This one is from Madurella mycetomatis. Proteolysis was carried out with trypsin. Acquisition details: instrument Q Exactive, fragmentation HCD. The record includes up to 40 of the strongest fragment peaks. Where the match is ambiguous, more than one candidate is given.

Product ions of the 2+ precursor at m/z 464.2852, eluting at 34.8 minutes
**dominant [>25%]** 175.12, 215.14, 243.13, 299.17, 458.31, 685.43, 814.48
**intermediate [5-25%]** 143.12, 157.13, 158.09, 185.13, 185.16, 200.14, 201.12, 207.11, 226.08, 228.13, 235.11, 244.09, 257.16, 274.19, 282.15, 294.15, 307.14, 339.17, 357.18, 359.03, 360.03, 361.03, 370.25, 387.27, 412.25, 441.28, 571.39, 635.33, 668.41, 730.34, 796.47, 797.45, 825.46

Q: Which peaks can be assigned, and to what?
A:
| m/z | ion |
|---|---|
| 175.12 | y1+ |
| 274.19 | y2+ |
| 387.27 | y3+ |
| 458.31 | y4+ |
| 571.39 | y5+ |
| 685.43 | y6+ |
| 814.48 | y7+ |
| 243.13 | b2+ |
| 357.18 | b3+ |
| 158.09 | y1-NH3+ |
| 257.16 | y2-NH3+ |
| 370.25 | y3-NH3+ |
| 441.28 | y4-NH3+ |
| 668.41 | y6-NH3+ |
| 796.47 | y7-H2O+ |
| 797.45 | y7-NH3+ |
| 339.17 | b3-H2O+ |
| 215.14 | a2+ |
| 157.13 | internal-LA-CO |
| 185.13 | internal-LA |
| 200.14 | internal-NL-CO |
| 226.08 | internal-EN-H2O |
| 228.13 | internal-NL |
| 244.09 | internal-EN |
| 299.17 | internal-NLA |
| 412.25 | internal-NLAL |

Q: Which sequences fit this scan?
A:
#1 IENLALVR - high, 99%

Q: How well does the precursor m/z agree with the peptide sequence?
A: The m/z calculates to 464.2847, so the error is +1.0 ppm.